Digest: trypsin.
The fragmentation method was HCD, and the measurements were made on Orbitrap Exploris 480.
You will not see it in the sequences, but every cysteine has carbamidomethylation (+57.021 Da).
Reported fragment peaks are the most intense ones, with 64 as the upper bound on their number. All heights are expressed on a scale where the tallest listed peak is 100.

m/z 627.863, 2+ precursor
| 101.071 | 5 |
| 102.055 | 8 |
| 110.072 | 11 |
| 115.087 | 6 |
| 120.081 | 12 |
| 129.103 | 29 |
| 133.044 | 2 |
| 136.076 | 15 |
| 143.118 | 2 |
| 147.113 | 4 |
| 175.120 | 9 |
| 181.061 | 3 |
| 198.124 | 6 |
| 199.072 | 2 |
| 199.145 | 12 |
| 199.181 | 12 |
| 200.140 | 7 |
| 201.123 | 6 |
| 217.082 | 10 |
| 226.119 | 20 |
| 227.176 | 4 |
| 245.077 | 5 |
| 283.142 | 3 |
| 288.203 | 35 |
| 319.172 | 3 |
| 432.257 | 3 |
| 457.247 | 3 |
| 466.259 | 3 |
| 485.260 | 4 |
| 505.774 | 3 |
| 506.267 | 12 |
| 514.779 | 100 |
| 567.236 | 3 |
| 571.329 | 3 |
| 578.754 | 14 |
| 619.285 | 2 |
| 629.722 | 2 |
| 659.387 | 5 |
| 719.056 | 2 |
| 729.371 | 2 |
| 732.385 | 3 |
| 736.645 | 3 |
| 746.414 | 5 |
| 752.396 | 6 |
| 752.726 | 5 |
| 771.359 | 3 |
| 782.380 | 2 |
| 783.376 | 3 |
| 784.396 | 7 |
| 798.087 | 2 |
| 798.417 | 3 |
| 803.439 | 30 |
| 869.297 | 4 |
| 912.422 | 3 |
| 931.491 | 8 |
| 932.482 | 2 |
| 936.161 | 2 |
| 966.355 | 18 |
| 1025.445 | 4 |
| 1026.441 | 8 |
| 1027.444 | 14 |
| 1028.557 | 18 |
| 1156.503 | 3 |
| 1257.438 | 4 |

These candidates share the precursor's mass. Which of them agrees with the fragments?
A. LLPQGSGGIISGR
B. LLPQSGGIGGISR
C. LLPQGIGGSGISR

Answer: A

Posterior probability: 99%
Annotated peaks:
- y(1), 175.120
- y(3), 319.172
- y(4), 432.257
- y(7), 659.387
- y(8), 746.414
- y(9), 803.439
- y(10), 931.491
- y(10) 2+, 466.259
- y(11), 1028.557
- y(11) 2+, 514.779
- y(12) 2+, 571.329
- b(2), 227.176
- y(10)-H2O 2+, 457.247
- y(11)-H2O 2+, 505.774
- y(11)-NH3 2+, 506.267
- a(2), 199.181
- int(PQG), 283.142
- imm Q, 101.071